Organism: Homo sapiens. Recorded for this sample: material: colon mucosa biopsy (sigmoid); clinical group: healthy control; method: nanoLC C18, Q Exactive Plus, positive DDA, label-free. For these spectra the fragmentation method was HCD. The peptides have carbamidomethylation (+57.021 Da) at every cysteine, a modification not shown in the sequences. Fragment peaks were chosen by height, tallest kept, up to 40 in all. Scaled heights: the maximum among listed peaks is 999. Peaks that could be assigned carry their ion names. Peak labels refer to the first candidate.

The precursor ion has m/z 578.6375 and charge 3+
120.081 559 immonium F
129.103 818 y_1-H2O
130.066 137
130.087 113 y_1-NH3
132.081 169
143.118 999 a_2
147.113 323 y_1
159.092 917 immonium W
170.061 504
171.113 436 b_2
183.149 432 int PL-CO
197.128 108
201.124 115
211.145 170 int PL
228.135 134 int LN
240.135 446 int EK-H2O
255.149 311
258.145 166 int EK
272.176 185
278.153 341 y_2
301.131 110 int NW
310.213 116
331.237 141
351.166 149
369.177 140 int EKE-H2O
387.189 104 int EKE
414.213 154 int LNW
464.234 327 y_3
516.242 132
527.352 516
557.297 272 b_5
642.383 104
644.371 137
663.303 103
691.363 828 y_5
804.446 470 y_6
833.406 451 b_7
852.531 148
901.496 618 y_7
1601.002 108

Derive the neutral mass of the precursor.
It comes to 1732.891 Da, via (m/z − 1.00728) × 3.

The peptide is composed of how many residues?
It contains 14 residues.

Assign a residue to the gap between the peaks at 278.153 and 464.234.
The gap is 186.081, which matches tryptophan (W), residue mass 186.079.

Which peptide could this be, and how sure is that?
AVEKEFEPLLNWMK [0.99]

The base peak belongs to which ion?
At m/z 143.118: a_2, corresponding to the first 2 residues (AV), charge 1+, minus CO.

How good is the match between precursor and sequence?
m/z calculated: 578.6359. Resulting error: +2.8 ppm.

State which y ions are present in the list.
y1, y2, y3, y5, y6 and y7.

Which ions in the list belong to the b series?
b2, b5 and b7.